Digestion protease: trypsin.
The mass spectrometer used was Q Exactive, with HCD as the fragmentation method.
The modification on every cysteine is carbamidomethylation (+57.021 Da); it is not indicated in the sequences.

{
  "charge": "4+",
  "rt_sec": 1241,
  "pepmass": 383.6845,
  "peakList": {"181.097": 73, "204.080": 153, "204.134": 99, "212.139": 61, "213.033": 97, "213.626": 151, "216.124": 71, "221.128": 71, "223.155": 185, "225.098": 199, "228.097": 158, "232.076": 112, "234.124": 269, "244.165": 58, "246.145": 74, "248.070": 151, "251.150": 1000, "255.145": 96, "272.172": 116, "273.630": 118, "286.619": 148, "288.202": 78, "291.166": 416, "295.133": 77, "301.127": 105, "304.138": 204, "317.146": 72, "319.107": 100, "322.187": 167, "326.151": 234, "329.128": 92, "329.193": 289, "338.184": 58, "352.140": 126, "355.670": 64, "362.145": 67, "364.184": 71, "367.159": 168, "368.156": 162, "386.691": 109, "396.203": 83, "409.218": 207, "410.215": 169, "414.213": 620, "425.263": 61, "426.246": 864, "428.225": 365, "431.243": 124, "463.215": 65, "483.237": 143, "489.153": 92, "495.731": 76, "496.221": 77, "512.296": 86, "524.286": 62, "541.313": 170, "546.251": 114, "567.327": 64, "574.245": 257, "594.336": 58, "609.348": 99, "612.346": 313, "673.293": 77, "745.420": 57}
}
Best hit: unknown